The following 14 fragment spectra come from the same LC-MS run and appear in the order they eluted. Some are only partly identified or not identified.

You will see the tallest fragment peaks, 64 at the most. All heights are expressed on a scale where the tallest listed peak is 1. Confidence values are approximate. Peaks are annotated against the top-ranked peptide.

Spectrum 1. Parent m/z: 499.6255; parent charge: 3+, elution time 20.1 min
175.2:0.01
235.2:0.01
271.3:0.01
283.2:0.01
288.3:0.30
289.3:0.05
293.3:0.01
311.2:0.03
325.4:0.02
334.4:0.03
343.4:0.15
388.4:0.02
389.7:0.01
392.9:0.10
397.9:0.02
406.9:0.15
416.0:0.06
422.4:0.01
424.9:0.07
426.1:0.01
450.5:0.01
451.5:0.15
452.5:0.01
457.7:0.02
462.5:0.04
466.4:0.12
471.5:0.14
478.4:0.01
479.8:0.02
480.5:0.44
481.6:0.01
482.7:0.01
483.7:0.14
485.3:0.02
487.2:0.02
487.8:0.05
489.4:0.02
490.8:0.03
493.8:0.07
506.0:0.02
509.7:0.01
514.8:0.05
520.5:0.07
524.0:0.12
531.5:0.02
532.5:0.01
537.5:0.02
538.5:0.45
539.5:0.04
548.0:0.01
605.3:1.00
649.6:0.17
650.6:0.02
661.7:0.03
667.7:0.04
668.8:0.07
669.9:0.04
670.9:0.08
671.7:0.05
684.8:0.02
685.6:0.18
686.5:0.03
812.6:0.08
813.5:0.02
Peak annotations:
b3 2+	325.4
y3 2+	343.4
b4 2+	406.9
y4 2+	424.9
y1	451.5
y1 isotope	452.5
b5-H2O 2+	471.5
b5 2+	480.5
y5 2+	489.4
b6 2+	524.0
y2	538.5
y2 isotope	539.5
b3	649.6
b3 isotope	650.6
y3	685.6
y3 isotope	686.5
b4	812.6
b4 isotope	813.5
Proposed peptide: SK(tmtpro)EYFSK(tmtpro) [0.95]
Monoisotopic mass: 1495.8532 Da; Explained intensity: 44%; Order not fixed by the main ion series: S1-K2

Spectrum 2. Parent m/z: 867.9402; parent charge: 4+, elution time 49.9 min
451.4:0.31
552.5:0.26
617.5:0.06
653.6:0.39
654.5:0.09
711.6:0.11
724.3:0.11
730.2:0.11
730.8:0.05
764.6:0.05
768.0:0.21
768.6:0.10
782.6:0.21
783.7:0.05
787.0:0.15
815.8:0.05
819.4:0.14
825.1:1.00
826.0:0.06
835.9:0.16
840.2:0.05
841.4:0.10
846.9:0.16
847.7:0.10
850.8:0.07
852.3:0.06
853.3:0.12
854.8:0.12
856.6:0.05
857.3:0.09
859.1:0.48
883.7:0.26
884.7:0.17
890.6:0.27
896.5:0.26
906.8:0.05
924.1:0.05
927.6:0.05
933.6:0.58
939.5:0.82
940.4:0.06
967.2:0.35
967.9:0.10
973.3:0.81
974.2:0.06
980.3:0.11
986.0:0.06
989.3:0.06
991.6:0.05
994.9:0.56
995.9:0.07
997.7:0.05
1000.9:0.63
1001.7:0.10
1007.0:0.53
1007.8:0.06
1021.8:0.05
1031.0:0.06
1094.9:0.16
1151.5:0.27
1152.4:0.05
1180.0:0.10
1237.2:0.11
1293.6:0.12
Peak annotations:
y1	451.4
y2	552.5
y3	653.6
y3 isotope	654.5
y4-H2O	764.6
y4	782.6
y4 isotope	783.7
y5	883.7
y5 isotope	884.7
b21 3+	939.5
b22 3+	973.3
b18 2+	1237.2
b19 2+	1293.6
Proposed peptide: (tmtpro)-QQHEMC(cam)LN(deam)HSNQFTQLGNITETTK(tmtpro) [0.30] / (tmtpro)-QQHEMC(cam)LNHSN(deam)QFTQLGNITETTK(tmtpro) [0.25] / (tmtpro)-Q(deam)QHEMC(cam)LNHSNQFTQLGNITETTK(tmtpro) [0.15] / (tmtpro)-QQHEMC(cam)LNHSNQFTQLGNITETTK(tmtpro) selected as M+1 [0.10]
The 1 Da shift has two readings: isotope or deamidation.

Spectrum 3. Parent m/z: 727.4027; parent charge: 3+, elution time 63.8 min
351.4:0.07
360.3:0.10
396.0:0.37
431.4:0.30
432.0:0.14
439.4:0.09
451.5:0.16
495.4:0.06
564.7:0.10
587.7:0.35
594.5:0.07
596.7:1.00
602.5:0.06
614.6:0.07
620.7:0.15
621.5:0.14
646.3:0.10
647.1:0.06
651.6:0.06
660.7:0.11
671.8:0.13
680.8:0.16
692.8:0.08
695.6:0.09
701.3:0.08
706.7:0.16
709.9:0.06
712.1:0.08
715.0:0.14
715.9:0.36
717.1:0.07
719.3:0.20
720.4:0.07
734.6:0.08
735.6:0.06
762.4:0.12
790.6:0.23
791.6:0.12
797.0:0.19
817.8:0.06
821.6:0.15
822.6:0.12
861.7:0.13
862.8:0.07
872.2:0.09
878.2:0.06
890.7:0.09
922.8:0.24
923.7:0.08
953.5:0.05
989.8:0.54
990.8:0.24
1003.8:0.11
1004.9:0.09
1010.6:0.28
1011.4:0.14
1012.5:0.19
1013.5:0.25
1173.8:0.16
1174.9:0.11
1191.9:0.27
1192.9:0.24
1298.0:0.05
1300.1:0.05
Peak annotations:
b5 2+	396.0
b6 2+	431.4
y3	439.4
y11-H2O 2+	587.7
b9 2+	594.5
y11 2+	596.7
b3-H2O	602.5
b3	620.7
y12-H2O 2+	651.6
y12 2+	660.7
b11-H2O 2+	671.8
b11 2+	680.8
b12-H2O 2+	715.0
y6	734.6
b5	790.6
b5 isotope	791.6
y7	821.6
b6	861.7
y8	922.8
y8 isotope	923.7
b16 2+	953.5
b7	989.8
b7 isotope	990.8
b17 2+	1003.8
y11	1191.9
y11 isotope	1192.9
Proposed peptide: (tmtpro)-IDSVAAQPTATSPVVYTR [0.99]
Monoisotopic mass: 2179.1809 Da; Explained intensity: 55%; Order not fixed by the main ion series: I1-S3, V4-A5, P8-T9, P13-V15

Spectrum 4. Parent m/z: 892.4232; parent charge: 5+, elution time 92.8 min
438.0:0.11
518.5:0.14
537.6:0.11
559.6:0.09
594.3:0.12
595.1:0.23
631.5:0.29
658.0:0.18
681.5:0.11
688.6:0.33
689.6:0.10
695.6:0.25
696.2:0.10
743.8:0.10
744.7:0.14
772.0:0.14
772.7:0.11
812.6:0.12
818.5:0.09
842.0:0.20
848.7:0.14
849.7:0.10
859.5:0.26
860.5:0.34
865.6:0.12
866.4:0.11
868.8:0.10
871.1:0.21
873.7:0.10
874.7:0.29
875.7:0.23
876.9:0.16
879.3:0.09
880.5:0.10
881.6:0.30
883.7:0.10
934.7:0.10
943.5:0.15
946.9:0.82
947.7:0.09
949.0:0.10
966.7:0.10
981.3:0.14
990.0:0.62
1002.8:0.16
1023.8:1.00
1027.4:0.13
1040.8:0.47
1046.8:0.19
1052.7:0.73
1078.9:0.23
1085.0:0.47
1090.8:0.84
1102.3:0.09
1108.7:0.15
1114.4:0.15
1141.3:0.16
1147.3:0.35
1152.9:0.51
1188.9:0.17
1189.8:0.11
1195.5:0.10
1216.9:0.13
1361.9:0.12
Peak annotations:
b2	518.5
b3	631.5
y12 2+	658.0
b4	688.6
b4 isotope	689.6
y24 3+	859.5
b5	874.7
y9	934.7
b6	1002.8
b16 2+	1040.8
b8	1188.9
b8 isotope	1189.8
Proposed peptide: (tmtpro)-NVLGWQDANSTEFDPTTSHPVVVDMPEHNPGQMGGTMR selected as M+2 [0.60]

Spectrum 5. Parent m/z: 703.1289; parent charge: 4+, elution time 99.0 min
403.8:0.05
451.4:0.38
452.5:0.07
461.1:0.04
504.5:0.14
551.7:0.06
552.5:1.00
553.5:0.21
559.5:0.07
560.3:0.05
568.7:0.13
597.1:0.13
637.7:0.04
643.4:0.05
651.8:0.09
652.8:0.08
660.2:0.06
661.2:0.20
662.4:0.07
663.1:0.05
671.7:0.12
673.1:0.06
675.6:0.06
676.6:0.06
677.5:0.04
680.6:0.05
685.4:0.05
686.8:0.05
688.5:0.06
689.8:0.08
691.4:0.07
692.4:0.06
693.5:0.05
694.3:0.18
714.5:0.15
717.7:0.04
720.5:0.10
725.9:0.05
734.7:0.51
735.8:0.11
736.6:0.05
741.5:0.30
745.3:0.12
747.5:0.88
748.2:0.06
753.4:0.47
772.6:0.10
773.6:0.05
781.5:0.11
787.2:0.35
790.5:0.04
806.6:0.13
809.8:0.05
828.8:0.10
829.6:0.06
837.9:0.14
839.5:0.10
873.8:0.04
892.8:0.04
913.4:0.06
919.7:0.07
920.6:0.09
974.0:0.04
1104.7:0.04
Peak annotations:
y1	451.4
y1 isotope	452.5
b7 2+	504.5
y2	552.5
y2 isotope	553.5
b8 2+	568.7
b9 2+	597.1
b10 2+	661.2
y9 2+	671.7
b4-H2O	675.6
b11 2+	734.7
y10 2+	745.3
b5	806.6
y12-H2O 2+	828.8
y12 2+	837.9
b6	920.6
Proposed peptide: (tmtpro)-ATDTINSQGQFPSYLETVTK(tmtpro) selected as M+1 [0.75] / (tmtpro)-ATDTIN(deam)SQGQFPSYLETVTK(tmtpro) [0.05]
The 1 Da shift has two readings: isotope or deamidation.

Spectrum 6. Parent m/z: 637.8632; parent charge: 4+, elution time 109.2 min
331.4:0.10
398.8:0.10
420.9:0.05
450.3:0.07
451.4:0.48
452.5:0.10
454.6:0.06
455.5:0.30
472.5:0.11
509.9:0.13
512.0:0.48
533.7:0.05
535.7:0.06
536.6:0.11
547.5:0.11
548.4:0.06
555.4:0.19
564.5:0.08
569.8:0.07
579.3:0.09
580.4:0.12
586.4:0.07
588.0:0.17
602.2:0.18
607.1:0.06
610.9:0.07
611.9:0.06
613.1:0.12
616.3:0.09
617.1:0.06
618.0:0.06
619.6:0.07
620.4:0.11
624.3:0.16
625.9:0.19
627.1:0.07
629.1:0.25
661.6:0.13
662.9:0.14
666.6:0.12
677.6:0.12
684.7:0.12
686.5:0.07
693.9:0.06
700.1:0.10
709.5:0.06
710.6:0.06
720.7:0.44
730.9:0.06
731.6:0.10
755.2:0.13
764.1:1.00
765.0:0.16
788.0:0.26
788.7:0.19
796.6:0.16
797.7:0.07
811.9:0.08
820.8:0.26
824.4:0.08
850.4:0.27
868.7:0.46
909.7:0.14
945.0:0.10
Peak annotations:
y3 2+	331.4
y1	451.4
b6 2+	512.0
y2-NH3 or y12 3+	547.5
y2	564.5
b8 2+	613.1
y3	661.6
y9 2+	662.9
y10 2+	720.7
y11 2+	764.1
b4	796.6
b4 isotope	797.7
y12 2+	820.8
b5	909.7
b14 2+	945.0
Proposed peptide: (tmtpro)-FSQELLSN(deam)GELNHLPLK(tmtpro) [0.95]
Monoisotopic mass: 2547.4194 Da; Explained intensity: 39%; Order not fixed by the main ion series: F1-E4, G9-L14

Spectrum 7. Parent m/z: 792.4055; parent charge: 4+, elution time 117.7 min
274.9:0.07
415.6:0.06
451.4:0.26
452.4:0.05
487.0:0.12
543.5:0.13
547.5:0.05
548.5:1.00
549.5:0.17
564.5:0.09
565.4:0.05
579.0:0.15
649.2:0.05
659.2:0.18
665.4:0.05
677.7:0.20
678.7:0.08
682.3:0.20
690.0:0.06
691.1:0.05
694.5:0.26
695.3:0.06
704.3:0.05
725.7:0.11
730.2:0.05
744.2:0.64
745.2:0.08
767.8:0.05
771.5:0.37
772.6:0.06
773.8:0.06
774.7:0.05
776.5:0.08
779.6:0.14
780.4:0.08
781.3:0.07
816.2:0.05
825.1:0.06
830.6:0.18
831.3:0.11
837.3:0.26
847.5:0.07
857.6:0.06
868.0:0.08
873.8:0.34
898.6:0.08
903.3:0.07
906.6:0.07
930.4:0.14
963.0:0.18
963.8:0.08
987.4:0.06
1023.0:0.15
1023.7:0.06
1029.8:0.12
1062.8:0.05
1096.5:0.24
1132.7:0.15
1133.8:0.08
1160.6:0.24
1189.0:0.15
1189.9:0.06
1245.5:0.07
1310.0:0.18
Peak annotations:
y2 2+	274.9
y1	451.4
y1 isotope	452.4
y2	548.5
y2 isotope	549.5
y3	677.7
y3 isotope	678.7
b11 2+	744.2
y5-NH3 or a5	830.6
y5	847.5
b15 2+	930.4
b17 2+	1023.0
b18 2+	1096.5
b19 2+	1160.6
b20 2+	1189.0
b22 2+	1310.0
Proposed peptide: (tmtpro)-AHMN(deam)VDIAC(cam)AVADGENAFQGLEPK(tmtpro) [0.60] / (tmtpro)-AHMNVDIAC(cam)AVADGEN(deam)AFQGLEPK(tmtpro) [0.30]

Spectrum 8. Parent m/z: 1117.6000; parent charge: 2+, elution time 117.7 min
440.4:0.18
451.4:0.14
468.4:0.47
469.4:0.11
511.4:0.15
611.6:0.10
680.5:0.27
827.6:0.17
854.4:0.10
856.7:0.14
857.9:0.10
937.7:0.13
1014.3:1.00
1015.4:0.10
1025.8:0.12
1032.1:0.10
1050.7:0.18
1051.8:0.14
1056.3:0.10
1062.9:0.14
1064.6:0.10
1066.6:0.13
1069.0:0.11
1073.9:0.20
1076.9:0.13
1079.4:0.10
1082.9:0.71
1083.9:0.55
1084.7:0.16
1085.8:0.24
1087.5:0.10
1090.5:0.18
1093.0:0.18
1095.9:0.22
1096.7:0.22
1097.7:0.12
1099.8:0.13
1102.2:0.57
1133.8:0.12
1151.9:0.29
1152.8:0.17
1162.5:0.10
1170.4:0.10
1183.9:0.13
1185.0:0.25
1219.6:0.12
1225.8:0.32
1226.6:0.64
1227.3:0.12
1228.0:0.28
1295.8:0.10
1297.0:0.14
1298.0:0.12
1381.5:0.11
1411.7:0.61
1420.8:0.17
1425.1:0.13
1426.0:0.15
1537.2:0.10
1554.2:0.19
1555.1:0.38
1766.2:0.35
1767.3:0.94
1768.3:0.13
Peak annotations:
a1	440.4
b1	468.4
b1 isotope	469.4
y5	611.6
b3	680.5
y7	856.7
b5	937.7
b6	1050.7
b6 isotope	1051.8
y9	1082.9
y9 isotope	1083.9
b7-H2O	1133.8
b7	1151.9
b7 isotope	1152.8
y10	1183.9
y11	1297.0
y11 isotope	1298.0
y12	1425.1
y13	1554.2
y15	1766.2
Proposed peptide: (tmtpro)-YPDEQLTPENMPLILR selected as M+1 [0.99]
Monoisotopic mass: 2232.1785 Da; Explained intensity: 32%; Order not fixed by the main ion series: P2-D3, P8-E9, N10-M11, P12-R16

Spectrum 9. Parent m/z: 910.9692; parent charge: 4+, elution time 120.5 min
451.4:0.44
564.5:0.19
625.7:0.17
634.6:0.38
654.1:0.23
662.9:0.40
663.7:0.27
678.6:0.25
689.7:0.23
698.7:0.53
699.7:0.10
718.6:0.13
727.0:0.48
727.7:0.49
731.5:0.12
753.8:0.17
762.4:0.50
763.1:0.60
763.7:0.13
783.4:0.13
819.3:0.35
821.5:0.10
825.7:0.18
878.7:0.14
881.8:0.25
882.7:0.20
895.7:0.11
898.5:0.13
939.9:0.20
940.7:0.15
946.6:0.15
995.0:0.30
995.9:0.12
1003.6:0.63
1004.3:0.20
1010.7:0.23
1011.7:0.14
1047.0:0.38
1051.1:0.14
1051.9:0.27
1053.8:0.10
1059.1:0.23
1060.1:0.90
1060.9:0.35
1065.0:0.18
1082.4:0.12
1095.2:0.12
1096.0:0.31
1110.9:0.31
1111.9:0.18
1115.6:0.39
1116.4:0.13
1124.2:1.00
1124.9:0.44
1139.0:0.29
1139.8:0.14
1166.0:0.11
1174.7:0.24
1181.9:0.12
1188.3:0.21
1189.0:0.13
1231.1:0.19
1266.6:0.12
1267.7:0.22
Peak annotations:
y1	451.4
y2	564.5
y3	678.6
y4	825.7
b6	881.8
y5	939.9
y16 2+	1003.6
b7	1010.7
b7 isotope	1011.7
b18 2+	1047.0
y6	1053.8
b19 2+	1082.4
y18 2+	1095.2
y7	1110.9
y7 isotope	1111.9
b20 2+	1139.0
y8	1181.9
b22 2+	1231.1
b23 2+	1266.6
b9	1267.7
Proposed peptide: (tmtpro)-TSGSDEEQEGAGAINQNVALAIAGNNFNLK(tmtpro) [0.90]
Monoisotopic mass: 3639.8626 Da; Explained intensity: 28%; Order not fixed by the main ion series: T1-E6, Q8-E9, G10-G12, A13-I14, N15-V18, A21-I22

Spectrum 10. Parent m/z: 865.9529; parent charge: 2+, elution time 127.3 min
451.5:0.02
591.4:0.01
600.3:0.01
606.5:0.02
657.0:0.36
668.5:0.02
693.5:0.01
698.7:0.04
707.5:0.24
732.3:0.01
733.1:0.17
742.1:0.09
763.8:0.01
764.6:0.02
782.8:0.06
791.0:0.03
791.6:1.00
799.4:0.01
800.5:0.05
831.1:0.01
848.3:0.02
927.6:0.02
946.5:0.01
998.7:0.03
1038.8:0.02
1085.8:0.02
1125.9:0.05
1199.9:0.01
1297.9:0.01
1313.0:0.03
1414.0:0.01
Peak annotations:
b4	764.6
b5	927.6
b6	998.7
b7	1085.8
b9	1313.0
Proposed peptide: (tmtpro)-EMAQYASNITSVL [0.90]
Monoisotopic mass: 1729.8881 Da; Explained intensity: 5%; Cleavage: one end was not made by the enzyme; Order not fixed by the main ion series: E1-Q4, N8-I9, T10-L13

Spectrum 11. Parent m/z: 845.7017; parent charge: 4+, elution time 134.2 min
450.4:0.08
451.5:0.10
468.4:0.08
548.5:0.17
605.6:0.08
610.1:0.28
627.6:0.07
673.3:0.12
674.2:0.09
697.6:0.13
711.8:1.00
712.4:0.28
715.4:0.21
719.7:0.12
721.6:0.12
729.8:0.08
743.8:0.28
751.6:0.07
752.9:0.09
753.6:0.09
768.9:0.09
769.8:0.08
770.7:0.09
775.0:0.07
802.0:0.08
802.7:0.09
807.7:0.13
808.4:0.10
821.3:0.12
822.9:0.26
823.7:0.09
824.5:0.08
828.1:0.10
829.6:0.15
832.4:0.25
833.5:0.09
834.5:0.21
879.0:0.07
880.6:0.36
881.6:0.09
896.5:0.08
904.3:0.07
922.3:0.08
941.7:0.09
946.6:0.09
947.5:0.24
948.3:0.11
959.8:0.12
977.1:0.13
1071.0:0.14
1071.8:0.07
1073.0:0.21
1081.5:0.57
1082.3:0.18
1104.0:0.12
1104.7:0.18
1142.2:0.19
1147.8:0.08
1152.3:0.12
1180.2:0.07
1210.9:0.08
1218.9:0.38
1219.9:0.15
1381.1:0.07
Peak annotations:
y1	451.5
y2	548.5
y3	605.6
y4	719.7
b4	751.6
y5	832.4
y5 isotope	833.5
b5	880.6
b5 isotope	881.6
y14 2+	904.3
y6 or y15 2+	947.5
y18 2+	1081.5
b19-H2O 2+	1142.2
b8	1218.9
b8 isotope	1219.9
Proposed peptide: (tmtpro)-M(ox)SLVEPQIPGISIPTDTSNMDLNGPK(tmtpro) selected as M+1 [0.85]
Monoisotopic mass: 3377.7708 Da; Explained intensity: 30%; Order not fixed by the main ion series: M1-V4, P6-I8, P9-S12, I13-D21

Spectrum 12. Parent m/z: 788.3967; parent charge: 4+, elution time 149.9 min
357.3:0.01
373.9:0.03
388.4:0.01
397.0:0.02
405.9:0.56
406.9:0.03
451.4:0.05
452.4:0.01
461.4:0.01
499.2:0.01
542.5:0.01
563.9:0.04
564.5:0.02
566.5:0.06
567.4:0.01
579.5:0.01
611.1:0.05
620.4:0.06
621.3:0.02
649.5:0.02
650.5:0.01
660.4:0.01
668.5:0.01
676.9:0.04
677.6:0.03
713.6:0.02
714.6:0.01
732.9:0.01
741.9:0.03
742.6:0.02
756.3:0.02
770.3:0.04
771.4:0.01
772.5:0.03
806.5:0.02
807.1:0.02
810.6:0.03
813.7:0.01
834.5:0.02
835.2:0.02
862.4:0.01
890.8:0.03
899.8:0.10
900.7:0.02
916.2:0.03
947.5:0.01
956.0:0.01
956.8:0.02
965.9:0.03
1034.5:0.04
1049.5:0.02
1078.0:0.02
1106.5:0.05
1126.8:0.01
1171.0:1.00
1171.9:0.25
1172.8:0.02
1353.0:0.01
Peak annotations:
y4 2+	405.9
y1	451.4
y2	566.5
y2 isotope	567.4
y8 2+	611.1
y10 2+	741.9
b10 2+	770.3
y4	810.6
y12 2+	899.8
b12 2+	916.2
b13 2+	965.9
b14 2+	1034.5
b16 2+	1106.5
b17 2+	1171.0
Proposed peptide: (tmtpro)-FSELSEELLWEYVHSGEPM(ox)DK(tmtpro) selected as M+1 [0.95]
Monoisotopic mass: 3148.5560 Da; Explained intensity: 67%; Order not fixed by the main ion series: F1-L9, S15-G16, P18-M19

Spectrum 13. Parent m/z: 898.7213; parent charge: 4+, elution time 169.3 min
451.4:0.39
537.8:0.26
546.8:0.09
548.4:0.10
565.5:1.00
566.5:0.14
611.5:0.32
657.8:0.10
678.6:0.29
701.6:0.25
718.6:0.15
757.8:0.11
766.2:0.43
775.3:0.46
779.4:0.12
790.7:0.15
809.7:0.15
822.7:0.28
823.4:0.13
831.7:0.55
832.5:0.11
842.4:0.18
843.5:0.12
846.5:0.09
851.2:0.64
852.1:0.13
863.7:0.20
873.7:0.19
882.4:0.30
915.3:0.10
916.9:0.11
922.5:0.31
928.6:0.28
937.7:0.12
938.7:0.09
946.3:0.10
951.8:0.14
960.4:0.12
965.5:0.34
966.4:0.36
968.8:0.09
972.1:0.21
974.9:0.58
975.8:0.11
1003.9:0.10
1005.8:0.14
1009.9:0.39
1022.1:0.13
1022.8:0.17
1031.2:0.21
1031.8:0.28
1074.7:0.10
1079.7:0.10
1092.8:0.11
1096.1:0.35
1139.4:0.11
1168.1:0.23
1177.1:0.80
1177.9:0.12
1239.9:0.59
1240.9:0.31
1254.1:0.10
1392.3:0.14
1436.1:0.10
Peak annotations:
y1	451.4
y2-NH3	548.4
y2	565.5
y2 isotope	566.5
y3	678.6
y9 2+	701.6
y10 2+	766.2
b11 2+	775.3
b4	790.7
y4	809.7
b12 2+	831.7
y12 2+	851.2
b13 2+	882.4
y13 2+	915.3
b14 2+	946.3
y14 2+	965.5
b15 2+	974.9
b6	1005.8
y15 2+ or b16-H2O 2+	1022.1
b16 2+	1031.2
b7-H2O	1074.7
b7	1092.8
b18 2+	1139.4
y18 2+	1177.1
b8	1239.9
b8 isotope	1240.9
b20 2+	1254.1
Proposed peptide: (tmtpro)-EDLQTNSFPVLLTQGLESNDFEMLNK(tmtpro) selected as M+1 [0.75] / (tmtpro)-EDLQTN(deam)SFPVLLTQGLESNDFEMLNK(tmtpro) [0.20]
The 1 Da shift has two readings: isotope or deamidation.

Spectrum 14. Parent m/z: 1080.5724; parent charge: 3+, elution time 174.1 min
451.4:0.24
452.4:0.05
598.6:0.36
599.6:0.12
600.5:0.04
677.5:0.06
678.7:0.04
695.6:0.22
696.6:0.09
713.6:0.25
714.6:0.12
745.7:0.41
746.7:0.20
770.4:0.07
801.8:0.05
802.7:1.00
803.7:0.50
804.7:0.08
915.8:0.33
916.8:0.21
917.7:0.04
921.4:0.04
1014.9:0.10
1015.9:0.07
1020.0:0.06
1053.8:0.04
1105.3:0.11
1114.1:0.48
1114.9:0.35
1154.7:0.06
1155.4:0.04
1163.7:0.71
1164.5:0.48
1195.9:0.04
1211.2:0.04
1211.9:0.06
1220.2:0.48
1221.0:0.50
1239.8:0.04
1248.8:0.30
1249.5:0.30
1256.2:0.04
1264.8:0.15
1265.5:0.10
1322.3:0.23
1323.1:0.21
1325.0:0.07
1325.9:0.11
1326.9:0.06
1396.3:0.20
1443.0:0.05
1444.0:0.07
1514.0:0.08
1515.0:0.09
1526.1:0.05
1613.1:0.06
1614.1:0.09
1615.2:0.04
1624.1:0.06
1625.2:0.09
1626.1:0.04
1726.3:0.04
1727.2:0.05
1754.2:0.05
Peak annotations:
y1	451.4
y1 isotope	452.4
y2	598.6
y2 isotope	599.6
b8-H2O	695.6
b8-H2O isotope	696.6
b8	713.6
b8 isotope	714.6
y3	745.7
y3 isotope	746.7
y4	802.7
y4 isotope	803.7
y5	915.8
y5 isotope	916.8
y6	1014.9
y6 isotope	1015.9
b12	1053.8
b14	1195.9
b15	1325.0
b18	1624.1
Proposed peptide: TGPAATTLPDGAAAESLVESSEVAVIGFFK(tmtpro) [0.90]
Monoisotopic mass: 3238.6934 Da; Explained intensity: 41%; Order not fixed by the main ion series: T1-L8, P9-A12, S16-V18, E19-A24

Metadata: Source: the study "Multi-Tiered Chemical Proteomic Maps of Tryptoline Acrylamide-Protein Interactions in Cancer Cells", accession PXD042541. Species: Homo sapiens. Experimental condition: strain: Ramos; material: cells. The protease here was trypsin. Ions fragmented via CID. Expect fragment mass errors of up to 0.5 m/z.